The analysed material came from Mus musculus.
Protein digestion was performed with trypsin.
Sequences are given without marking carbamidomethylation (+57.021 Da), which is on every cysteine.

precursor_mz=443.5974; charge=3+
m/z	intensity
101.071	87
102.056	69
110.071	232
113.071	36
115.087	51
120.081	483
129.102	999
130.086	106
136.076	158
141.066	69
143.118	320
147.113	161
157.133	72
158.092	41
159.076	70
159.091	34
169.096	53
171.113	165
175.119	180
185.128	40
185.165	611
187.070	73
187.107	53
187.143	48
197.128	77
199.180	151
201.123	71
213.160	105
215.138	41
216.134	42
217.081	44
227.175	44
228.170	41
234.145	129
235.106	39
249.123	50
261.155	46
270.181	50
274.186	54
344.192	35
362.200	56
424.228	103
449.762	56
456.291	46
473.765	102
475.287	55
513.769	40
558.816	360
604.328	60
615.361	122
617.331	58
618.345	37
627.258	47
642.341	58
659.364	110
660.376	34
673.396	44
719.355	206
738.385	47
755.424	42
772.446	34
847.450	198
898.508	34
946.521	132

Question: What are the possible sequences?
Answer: VIGIVKDEIQSK
Posterior probability: 0.99

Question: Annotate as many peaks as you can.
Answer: immonium Q at 101.071; immonium E at 102.056; y1-H2O at 129.102; y1-NH3 at 130.086; y1 at 147.113; a2 at 185.165; b2 at 213.160; y2-H2O at 216.134; y2 at 234.145; b3 at 270.181; y3-H2O at 344.192; y3 at 362.200; y7^2+ at 424.228; y8^2+ at 473.765; y4 at 475.287; y10^2+ at 558.816; y5 at 604.328; y11^2+ at 615.361; y6 at 719.355; y7 at 847.450; y8 at 946.521

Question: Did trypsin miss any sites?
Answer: 1 in total, after K6.

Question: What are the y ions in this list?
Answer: y1, y2, y3, y4, y5, y6, y7, y8, y10 and y11.

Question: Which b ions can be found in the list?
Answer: b2 and b3.

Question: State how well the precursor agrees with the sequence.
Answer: We calculate m/z 443.5976, so the error is -0.6 ppm.